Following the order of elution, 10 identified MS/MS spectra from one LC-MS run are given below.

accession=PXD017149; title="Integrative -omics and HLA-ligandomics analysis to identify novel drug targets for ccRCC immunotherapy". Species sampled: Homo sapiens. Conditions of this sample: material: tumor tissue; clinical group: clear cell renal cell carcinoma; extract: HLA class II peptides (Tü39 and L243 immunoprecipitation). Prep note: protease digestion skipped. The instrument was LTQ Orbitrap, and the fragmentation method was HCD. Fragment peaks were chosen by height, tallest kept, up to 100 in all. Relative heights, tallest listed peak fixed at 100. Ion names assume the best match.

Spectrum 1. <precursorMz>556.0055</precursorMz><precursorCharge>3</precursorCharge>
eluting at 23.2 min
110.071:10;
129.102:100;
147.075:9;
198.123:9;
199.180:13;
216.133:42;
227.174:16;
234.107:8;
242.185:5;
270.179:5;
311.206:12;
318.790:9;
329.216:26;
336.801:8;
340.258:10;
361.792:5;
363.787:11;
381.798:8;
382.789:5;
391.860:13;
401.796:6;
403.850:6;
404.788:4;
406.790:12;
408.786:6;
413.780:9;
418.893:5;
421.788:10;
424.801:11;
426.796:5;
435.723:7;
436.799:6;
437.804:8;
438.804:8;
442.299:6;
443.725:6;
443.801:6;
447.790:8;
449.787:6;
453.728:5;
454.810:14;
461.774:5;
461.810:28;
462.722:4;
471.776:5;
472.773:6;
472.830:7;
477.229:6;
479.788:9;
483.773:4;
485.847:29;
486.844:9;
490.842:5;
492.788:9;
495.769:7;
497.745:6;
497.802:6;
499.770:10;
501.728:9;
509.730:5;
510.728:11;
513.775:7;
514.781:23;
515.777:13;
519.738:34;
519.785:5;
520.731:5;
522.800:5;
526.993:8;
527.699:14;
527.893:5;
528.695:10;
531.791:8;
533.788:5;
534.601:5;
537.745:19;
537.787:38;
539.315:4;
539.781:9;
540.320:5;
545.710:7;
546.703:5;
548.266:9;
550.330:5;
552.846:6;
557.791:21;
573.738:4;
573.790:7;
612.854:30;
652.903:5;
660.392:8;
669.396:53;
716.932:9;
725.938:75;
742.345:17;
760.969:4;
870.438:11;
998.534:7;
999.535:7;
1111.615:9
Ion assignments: y1 +Q = 147.08 | y2 +S = 234.11 | y4 +KD = 477.23 | y5 +A = 548.27 | y7 +GH = 742.35 | y8 +K = 870.44 | y8++ = 435.72 | y9 +K = 998.53 | y9++ = 499.77 | y10 +I = 1111.62 | y11++ +I = 612.85 | y12++ +I = 669.40 | y13++ +I = 725.94 | y14+++ +K = 526.99 | b2 +SK = 216.13 | b3 +I = 329.22 | b4 +I = 442.30 | y12-H2O++ = 660.39 | y13-H2O++ = 716.93 | b2-H2O = 198.12 | b3-H2O = 311.21 | p-NH3+++ = 550.33 | int III = 340.26 | immonium H = 110.07 | y9 isotope = 999.54
Peptide call: SKIIIIKKGHAKDSQ
Conf.: confident
Elemental formula: C74H132N22O21
Cleavages seen: 12 of 14
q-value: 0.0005
Protein's organism: Homo sapiens

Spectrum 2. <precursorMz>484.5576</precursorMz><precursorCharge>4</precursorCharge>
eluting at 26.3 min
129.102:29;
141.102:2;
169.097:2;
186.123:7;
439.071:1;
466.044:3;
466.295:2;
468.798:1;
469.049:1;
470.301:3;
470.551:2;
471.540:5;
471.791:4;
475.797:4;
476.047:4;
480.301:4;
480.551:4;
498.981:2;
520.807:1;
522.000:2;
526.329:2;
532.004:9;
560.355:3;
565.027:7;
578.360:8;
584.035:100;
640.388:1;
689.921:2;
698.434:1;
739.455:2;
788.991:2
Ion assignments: y12++ = 698.43 | y13+++ +V = 498.98 | y14+++ +V = 532.00 | y15+++ +V = 565.03 | y16+++ +G = 584.04 | y17++++ +K = 470.30 | b2 +GK = 186.12 | y11-NH3++ = 640.39 | y12-NH3++ = 689.92 | y13-NH3++ = 739.46 | y14-NH3++ = 788.99 | b2-NH3 = 169.10 | p-NH3++++ = 480.30 | y17++++ isotope = 470.55 | p-NH3++++ isotope = 480.55
Peptide call: GKGVVVVIKRRSGQRKPA
Conf.: fairly confident
Elemental formula: C84H155N31O21
Cleavages seen: 6 of 17
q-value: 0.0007
Protein's organism: Homo sapiens

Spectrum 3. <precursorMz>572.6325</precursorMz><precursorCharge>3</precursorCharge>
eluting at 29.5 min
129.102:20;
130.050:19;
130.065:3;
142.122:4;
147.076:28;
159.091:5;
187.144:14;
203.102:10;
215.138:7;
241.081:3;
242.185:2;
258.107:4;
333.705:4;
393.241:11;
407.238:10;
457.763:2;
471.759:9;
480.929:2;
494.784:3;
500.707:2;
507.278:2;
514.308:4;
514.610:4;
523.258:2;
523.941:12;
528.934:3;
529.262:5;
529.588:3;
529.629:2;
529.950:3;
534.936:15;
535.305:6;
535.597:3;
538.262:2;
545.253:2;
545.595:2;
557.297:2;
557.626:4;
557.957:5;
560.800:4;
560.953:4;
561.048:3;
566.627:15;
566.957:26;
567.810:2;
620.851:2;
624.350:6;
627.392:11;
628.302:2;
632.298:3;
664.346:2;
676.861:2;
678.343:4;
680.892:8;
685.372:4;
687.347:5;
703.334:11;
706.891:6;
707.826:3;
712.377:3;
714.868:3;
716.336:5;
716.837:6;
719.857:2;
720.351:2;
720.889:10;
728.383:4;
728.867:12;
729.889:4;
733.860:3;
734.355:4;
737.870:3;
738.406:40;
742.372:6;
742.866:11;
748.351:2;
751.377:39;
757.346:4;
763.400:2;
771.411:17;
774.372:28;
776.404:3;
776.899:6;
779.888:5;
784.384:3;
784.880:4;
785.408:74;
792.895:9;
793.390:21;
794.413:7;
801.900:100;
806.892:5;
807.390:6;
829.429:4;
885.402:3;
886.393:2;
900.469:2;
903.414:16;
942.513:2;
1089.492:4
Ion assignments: y1 +Q = 147.08 | y5 = 632.30 | y6 +A = 703.33 | y7 +A = 774.37 | y8 +E = 903.41 | y9 +W = 1089.49 | y9++ = 545.25 | y11++ +RK = 687.35 | y12++ +Q = 751.38 | y13++ +T = 801.90 | y13+++ = 534.94 | b2 +IT = 215.14 | b5 +QRK = 627.39 | b6++ +W = 407.24 | b7 +E = 942.51 | b7++ = 471.76 | b8++ +A = 507.28 | b10++ +AR = 620.85 | b11++ +E = 685.37 | b12++ +A = 720.89 | b13++ +E = 785.41 | y1-NH3 = 130.05 | y2-H2O = 258.11 | y7-NH3 = 757.35 | y8-H2O = 885.40 | y8-NH3 = 886.39 | y11-H2O++ = 678.34 | y12-H2O++ = 742.37 | y12-NH3++ = 742.87 | y13-H2O++ = 792.90 | y13-NH3++ = 793.39 | b11-NH3++ = 676.86 | b12-NH3++ = 712.38 | b13-H2O++ = 776.40 | b13-NH3++ = 776.90 | a2 = 187.14 | p-H2O+++ = 566.63 | p-NH3+++ = 566.96 | int TQRK = 514.31 | immonium W = 159.09
Peptide call: ITQRKWEAAREAEQ
Conf.: confident
Elemental formula: C73H118N24O24
Cleavages seen: 12 of 13
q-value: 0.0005
Protein's organism: Homo sapiens

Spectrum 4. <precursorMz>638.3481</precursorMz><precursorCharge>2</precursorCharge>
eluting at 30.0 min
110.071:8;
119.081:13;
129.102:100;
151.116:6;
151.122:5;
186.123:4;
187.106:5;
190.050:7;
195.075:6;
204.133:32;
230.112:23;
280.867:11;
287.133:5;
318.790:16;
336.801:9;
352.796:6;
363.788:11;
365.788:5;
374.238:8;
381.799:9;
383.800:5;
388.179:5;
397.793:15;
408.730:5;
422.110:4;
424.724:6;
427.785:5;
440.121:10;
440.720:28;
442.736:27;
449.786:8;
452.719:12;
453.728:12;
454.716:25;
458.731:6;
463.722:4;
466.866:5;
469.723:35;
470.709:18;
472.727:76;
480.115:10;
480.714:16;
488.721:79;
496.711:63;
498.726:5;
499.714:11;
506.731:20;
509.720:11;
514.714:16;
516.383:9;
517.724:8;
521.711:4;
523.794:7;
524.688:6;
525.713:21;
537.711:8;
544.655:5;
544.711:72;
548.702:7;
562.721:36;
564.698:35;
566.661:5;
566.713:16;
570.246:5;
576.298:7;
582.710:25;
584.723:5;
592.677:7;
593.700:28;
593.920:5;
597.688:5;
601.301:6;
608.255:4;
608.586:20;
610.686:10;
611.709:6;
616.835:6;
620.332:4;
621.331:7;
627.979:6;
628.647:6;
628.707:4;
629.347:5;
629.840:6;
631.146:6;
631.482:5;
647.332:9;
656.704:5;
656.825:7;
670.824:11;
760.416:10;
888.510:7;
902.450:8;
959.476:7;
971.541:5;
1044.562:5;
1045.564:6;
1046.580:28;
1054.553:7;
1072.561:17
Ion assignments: y2 +KG = 204.13 | y4 +GL = 374.24 | y6 +SD = 576.30 | y7 +A = 647.33 | y8 +I = 760.42 | y9 +K = 888.51 | y11 +GT = 1046.58 | y11++ = 523.79 | b2 +TQ = 230.11 | b3 +G = 287.13 | b4 +T = 388.18 | b9 = 902.45 | b10 +G = 959.48 | b11 +L = 1072.56 | y2-H2O = 186.12 | y2-NH3 = 187.11 | y10-H2O = 971.54 | b11-H2O = 1054.55 | a11 = 1044.56 | p-H2O++ = 629.35
Peptide call: TQGTKIASDGLKG
Conf.: fairly confident
Elemental formula: C53H94N16O20
Cleavages seen: 9 of 12
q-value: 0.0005
Protein's organism: Homo sapiens

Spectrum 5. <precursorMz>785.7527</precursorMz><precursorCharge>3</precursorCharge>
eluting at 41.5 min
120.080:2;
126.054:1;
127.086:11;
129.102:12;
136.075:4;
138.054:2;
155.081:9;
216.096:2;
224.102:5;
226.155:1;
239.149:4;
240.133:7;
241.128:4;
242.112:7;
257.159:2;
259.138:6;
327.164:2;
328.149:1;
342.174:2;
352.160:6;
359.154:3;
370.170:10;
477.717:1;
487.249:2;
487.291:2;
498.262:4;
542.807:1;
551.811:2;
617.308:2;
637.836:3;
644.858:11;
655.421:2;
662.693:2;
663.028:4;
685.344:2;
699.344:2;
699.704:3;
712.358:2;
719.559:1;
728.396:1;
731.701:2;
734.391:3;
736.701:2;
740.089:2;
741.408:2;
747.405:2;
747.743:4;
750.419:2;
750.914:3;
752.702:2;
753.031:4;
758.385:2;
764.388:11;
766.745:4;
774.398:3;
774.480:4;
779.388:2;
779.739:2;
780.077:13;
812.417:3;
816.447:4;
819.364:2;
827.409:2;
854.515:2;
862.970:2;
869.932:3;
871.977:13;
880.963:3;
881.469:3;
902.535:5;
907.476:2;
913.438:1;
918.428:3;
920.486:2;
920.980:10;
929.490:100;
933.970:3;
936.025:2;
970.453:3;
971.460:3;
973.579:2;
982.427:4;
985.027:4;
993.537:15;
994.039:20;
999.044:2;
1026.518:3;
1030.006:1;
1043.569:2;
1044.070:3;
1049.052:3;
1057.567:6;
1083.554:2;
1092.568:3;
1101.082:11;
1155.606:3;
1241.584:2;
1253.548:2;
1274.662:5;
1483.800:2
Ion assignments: y3 +PQD = 359.15 | y4 +K = 487.25 | y10++ = 644.86 | y13++ +TIE = 816.45 | y14++ +E = 880.96 | y15++ +P = 929.49 | y16++ +K = 993.54 | y17++ +Q = 1057.57 | y18++ +S = 1101.08 | y18+++ = 734.39 | y19+++ +P = 766.75 | b2 +GP = 155.08 | b3 +S = 242.11 | b4 +Q = 370.17 | b5 +K = 498.26 | b17++ = 999.04 | y15-NH3++ = 920.98 | y16-NH3++ = 985.03 | y17-NH3++ = 1049.05 | y18-NH3++ = 1092.57 | b3-H2O = 224.10 | b4-H2O = 352.16 | b9-H2O = 920.49 | a2 = 127.09 | a4 = 342.17 | p-H2O+++ = 779.74 | p-NH3+++ = 780.08 | int SQ = 216.10 | int KP = 226.16 | int QK = 257.16 | int PET = 328.15 | immonium F = 120.08 | y14++ isotope = 881.47 | y16++ isotope = 994.04
Peptide call: GPSQKPETIELRTFQRKPQD
Conf.: fairly confident
Elemental formula: C102H167N31O33
Cleavages seen: 10 of 19
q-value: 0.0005
Protein's organism: Homo sapiens

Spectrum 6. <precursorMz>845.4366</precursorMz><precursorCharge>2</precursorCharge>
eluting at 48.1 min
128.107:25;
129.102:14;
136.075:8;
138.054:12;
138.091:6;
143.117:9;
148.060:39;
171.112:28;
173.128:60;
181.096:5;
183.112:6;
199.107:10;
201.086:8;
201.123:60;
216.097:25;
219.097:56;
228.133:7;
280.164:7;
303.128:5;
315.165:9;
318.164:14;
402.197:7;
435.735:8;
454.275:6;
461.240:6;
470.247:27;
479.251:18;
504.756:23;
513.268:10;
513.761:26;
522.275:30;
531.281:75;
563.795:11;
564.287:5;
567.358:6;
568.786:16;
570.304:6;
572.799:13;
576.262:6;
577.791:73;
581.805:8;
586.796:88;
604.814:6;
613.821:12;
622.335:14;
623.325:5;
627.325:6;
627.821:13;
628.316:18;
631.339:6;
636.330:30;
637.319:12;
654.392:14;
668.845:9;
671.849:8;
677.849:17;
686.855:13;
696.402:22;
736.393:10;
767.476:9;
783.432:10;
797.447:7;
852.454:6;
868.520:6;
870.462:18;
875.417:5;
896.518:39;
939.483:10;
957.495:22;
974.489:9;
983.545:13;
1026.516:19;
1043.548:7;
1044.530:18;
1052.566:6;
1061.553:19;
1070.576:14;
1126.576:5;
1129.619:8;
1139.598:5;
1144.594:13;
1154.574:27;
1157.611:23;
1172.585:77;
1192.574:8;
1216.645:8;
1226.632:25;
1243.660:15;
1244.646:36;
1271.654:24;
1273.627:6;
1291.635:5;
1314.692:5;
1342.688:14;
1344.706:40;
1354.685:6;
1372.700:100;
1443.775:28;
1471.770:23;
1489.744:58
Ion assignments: y1 +E = 148.06 | y2 +A = 219.10 | y3 +V = 318.16 | y11 = 1192.57 | y12 +V = 1291.64 | y14 +PT = 1489.74 | b2 +VT = 201.12 | b6 = 654.39 | b7 +I = 767.48 | b8 +E = 896.52 | b9 +S = 983.55 | b10 +S = 1070.58 | b11 +S = 1157.61 | b12 +S = 1244.65 | b13 +Q = 1372.70 | b13++ = 686.86 | b14 +V = 1471.77 | b14++ = 736.39 | y2-H2O = 201.09 | y12-H2O = 1273.63 | y12-H2O++ = 637.32 | b2-H2O = 183.11 | b3-H2O = 280.16 | b10-H2O = 1052.57 | b11-H2O = 1139.60 | b11-H2O++ = 570.30 | b12-H2O = 1226.63 | b12-H2O++ = 613.82 | b13-H2O = 1354.69 | b13-H2O++ = 677.85 | a2 = 173.13 | a8 = 868.52 | a11 = 1129.62 | a12 = 1216.65 | a13 = 1344.71 | a14 = 1443.78 | int SSQ = 303.13 | int SQV = 315.17 | int SSQV = 402.20 | int PTVR = 454.28 | int PTVRI = 567.36 | int PTVRIE = 696.40
Peptide call: VTPTVRIESSSSQVAE
Conf.: confident
Elemental formula: C70H120N20O28
Cleavages seen: 13 of 15
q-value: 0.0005
Protein's organism: Homo sapiens

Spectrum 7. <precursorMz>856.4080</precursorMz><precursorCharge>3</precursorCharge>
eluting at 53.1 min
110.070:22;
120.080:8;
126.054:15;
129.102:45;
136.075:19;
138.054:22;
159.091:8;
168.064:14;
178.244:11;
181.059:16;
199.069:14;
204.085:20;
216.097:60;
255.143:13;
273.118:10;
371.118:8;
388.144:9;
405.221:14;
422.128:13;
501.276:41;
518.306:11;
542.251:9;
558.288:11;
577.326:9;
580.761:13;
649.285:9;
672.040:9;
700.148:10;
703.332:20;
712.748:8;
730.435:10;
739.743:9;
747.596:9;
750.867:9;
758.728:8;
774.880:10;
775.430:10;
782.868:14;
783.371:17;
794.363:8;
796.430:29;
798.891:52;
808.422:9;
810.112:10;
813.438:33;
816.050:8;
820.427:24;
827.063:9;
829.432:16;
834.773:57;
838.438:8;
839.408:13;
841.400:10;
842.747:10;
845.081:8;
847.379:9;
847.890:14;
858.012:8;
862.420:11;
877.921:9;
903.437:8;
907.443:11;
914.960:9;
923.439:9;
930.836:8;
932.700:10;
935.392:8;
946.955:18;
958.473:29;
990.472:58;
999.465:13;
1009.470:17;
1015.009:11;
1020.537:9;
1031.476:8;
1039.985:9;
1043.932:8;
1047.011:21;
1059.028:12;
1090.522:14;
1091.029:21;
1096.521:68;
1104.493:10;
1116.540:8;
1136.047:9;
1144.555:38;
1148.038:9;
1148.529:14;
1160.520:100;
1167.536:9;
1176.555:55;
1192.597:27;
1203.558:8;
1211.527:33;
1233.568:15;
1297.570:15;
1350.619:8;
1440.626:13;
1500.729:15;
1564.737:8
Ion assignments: y10 = 1160.52 | y10++ = 580.76 | y11 +H = 1297.57 | y11++ = 649.29 | y14 +GPI = 1564.74 | y14++ = 782.87 | y15++ +L = 839.41 | y16++ +Q = 903.44 | y17++ +S = 946.96 | y18++ +S = 990.47 | y19++ +I = 1047.01 | y20++ +S = 1090.52 | y21++ +D = 1148.04 | y22++ +G = 1176.56 | b2 +SQ = 216.10 | b3 +G = 273.12 | b4 +D = 388.14 | y9-CH4SO = 999.47 | y10-CH4SO = 1096.52 | y11-CH4SO = 1233.57 | y14-CH4SO = 1500.73 | y14-CH4SO++ = 750.87 | y17-CH4SO++ = 914.96 | y18-CH4SO++ = 958.47 | y19-CH4SO++ = 1015.01 | y22-CH4SO++ = 1144.56 | y22-H2O++ = 1167.54 | b2-NH3 = 199.07 | b4-NH3 = 371.12 | b17-NH3++ = 841.40 | int GPIH = 405.22 | immonium H = 110.07 | y14++ isotope = 783.37 | y20++ isotope = 1091.03
Peptide call: SQGDSISSQLGPIHPPPRTSM[Oxidation]TEE
Conf.: fairly confident
Elemental formula: C106H171N31O41S
Cleavages seen: 11 of 23
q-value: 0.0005
Protein's organism: Homo sapiens
Apparently also in the isolation window: DTQFVRFDSDAASPR, 2+, precursor 856.40. Ions: y5 = 501.28 | y7 = 703.33 | b8 = 1009.47 | b10 = 1211.53 | b13 = 1440.63

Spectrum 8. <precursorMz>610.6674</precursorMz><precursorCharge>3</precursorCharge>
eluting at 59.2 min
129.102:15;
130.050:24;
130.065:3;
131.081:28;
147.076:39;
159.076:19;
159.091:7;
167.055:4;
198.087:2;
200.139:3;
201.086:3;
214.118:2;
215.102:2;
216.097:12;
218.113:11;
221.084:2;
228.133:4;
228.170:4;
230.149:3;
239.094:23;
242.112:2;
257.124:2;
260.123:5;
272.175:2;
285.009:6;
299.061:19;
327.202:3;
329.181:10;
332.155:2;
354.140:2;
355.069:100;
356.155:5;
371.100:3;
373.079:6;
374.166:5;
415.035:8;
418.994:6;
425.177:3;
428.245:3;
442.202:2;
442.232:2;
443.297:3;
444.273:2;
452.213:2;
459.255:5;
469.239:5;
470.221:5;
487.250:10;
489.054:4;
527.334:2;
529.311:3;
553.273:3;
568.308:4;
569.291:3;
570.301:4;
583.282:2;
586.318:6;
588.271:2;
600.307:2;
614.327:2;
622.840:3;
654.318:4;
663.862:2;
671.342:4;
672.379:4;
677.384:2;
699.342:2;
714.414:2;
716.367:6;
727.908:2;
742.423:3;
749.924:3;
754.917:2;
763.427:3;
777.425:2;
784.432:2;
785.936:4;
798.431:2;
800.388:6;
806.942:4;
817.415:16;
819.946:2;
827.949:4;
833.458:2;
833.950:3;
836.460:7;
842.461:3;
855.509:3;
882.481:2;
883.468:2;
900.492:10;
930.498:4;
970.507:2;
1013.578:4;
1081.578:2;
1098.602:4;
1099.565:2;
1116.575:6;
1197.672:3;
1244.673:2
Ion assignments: y1 +Q = 147.08 | y2 +A = 218.11 | y3 +N = 332.16 | y5 +QQ = 588.27 | y6 +K = 716.37 | y7 +T = 817.42 | y8 +I = 930.50 | y9 +W = 1116.58 | y10 +K = 1244.67 | y10++ = 622.84 | y11++ +V = 672.38 | y13++ +NI = 785.94 | y14++ +T = 836.46 | b2 +SA = 159.08 | b3 +T = 260.12 | b4 +N = 374.17 | b5 +I = 487.25 | b6 +V = 586.32 | b7 +K = 714.41 | b8 +W = 900.49 | b9 +I = 1013.58 | b13++ = 749.92 | b14++ +N = 806.94 | b15++ +A = 842.46 | y1-NH3 = 130.05 | y2-NH3 = 201.09 | y4-H2O = 442.20 | y6-NH3 = 699.34 | y7-NH3 = 800.39 | y10-NH3++ = 614.33 | y11-NH3++ = 663.86 | y13-NH3++ = 777.43 | y14-NH3++ = 827.95 | b3-H2O = 242.11 | b4-H2O = 356.16 | b5-H2O = 469.24 | b5-NH3 = 470.22 | b6-H2O = 568.31 | b6-NH3 = 569.29 | b8-H2O = 882.48 | b8-NH3 = 883.47 | b8-NH3++ = 442.23 | b12-NH3++ = 677.38 | b14-NH3++ = 798.43 | b15-H2O++ = 833.46 | b15-NH3++ = 833.95 | a2 = 131.08 | a5 = 459.26 | int TN-H2O = 198.09 | int NI-CO = 200.14 | int TN = 216.10 | int NI = 228.13 | int VK = 228.17 | int TK = 230.15 | int QQ = 257.12 | int NIV = 327.20 | int TNI = 329.18 | int IVKW = 527.33 | int KWIT = 529.31 | immonium W = 159.09
Peptide call: SATNIVKWITKQQNAQ
Conf.: confident
Elemental formula: C80H132N24O25
Cleavages seen: 13 of 15
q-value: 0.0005
Protein's organism: Homo sapiens

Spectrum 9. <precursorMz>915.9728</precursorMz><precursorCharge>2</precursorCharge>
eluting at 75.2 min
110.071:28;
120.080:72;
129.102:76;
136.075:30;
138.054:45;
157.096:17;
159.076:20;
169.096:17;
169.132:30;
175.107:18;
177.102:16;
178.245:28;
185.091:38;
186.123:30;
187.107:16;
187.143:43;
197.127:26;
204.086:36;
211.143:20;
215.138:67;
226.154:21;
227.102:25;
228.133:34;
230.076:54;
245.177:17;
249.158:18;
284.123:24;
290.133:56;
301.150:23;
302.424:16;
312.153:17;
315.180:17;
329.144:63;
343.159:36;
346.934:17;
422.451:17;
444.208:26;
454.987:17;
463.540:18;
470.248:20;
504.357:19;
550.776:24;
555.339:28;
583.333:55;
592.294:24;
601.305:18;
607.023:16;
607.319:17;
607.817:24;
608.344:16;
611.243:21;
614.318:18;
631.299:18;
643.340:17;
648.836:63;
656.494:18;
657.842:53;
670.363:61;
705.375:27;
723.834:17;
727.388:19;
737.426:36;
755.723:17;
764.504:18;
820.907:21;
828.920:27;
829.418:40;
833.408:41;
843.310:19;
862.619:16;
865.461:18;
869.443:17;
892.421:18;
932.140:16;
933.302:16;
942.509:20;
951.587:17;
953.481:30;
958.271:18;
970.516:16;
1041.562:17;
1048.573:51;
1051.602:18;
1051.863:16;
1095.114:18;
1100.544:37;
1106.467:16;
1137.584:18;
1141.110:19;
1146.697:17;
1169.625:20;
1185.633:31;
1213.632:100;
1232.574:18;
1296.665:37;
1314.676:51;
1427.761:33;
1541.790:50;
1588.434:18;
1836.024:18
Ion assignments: y2 +VG = 175.11 | y3 +D = 290.13 | b2 +GK = 186.12 | b4 +FH = 470.25 | b5 +I = 583.33 | b6 +S = 670.36 | b9 +PEG = 953.48 | b10 +F = 1100.54 | b10++ = 550.78 | b11 +L = 1213.63 | b11++ = 607.32 | b12 +T = 1314.68 | b12++ = 657.84 | b13 +I = 1427.76 | b14 +N = 1541.79 | b15++ +D = 828.92 | y2-H2O = 157.10 | b2-NH3 = 169.10 | b3-H2O = 315.18 | b12-H2O = 1296.67 | b12-H2O++ = 648.84 | b13-H2O++ = 705.38 | b16-H2O++ = 869.44 | a5 = 555.34 | a11 = 1185.63 | int PEG = 284.12 | int NDV = 329.14 | int IND = 343.16 | int TIND = 444.21 | immonium H = 110.07 | immonium F = 120.08 | b11++ isotope = 607.82 | b15++ isotope = 829.42
Peptide call: GKFHISPEGFLTINDVG
Conf.: confident
Elemental formula: C84H127N21O25
Cleavages seen: 11 of 16
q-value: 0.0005
Protein's organism: Homo sapiens

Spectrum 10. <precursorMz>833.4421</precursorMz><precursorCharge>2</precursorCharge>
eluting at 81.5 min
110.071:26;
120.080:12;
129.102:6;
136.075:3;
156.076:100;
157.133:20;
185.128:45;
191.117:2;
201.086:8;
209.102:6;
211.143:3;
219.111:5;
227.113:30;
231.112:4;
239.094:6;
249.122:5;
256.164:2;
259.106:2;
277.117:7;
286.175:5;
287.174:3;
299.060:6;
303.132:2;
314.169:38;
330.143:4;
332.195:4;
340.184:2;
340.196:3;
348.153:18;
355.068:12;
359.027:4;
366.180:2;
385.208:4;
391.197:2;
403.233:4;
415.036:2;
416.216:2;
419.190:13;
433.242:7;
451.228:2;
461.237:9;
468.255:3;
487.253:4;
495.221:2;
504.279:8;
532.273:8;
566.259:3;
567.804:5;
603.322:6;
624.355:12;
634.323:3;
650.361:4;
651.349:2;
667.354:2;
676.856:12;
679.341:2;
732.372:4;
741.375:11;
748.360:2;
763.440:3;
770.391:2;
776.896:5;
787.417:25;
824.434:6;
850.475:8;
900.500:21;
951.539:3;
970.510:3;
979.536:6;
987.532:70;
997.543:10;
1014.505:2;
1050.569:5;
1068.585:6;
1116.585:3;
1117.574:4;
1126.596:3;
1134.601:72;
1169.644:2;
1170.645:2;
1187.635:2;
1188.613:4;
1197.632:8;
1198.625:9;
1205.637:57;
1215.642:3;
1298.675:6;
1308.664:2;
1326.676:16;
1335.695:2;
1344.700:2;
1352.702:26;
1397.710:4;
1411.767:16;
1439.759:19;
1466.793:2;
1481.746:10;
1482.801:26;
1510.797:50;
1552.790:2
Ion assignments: y1 +H = 156.08 | y2 +A = 227.11 | y3 +L = 340.20 | y4 +Q = 468.26 | y5 +R = 624.36 | y6 +Y = 787.42 | y7 +L = 900.50 | y8 +S = 987.53 | y9 +F = 1134.60 | y9++ = 567.80 | y10 +A = 1205.64 | y10++ = 603.32 | y11 +F = 1352.70 | y11++ = 676.86 | y12 +E = 1481.75 | y12++ = 741.38 | y13 +A = 1552.79 | y13++ = 776.90 | b2 +LA = 185.13 | b3 +E = 314.17 | b4 +F = 461.24 | b5 +A = 532.27 | b6 +F = 679.34 | b10 = 1198.63 | b11 +Q = 1326.68 | b12 +L = 1439.76 | b13 +A = 1510.80 | y2-H2O = 209.10 | y4-NH3 = 451.23 | y6-NH3 = 770.39 | y8-NH3 = 970.51 | y9-H2O = 1116.59 | y9-NH3 = 1117.57 | y10-H2O = 1187.64 | y10-NH3 = 1188.61 | y12-H2O++ = 732.37 | b7-H2O = 748.36 | b11-H2O = 1308.66 | a2 = 157.13 | a3 = 286.18 | a4 = 433.24 | a5 = 504.28 | a6 = 651.35 | a11 = 1298.68 | a12 = 1411.77 | a13 = 1482.80 | p-H2O++ = 824.43 | int FA-CO = 191.12 | int AE = 201.09 | int FA = 219.11 | int EF-CO = 249.12 | int EF-H2O = 259.11 | int EF = 277.12 | int AEF-H2O = 330.14 | int AEF = 348.15 | int FAF = 366.18 | int AEFA = 419.19 | int EFAF = 495.22 | immonium H = 110.07 | immonium F = 120.08 | immonium Y = 136.08
Peptide call: LAEFAFSLYRQLAH
Conf.: confident
Elemental formula: C79H116N20O20
Cleavages seen: 13 of 13
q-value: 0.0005
Protein's organism: Homo sapiens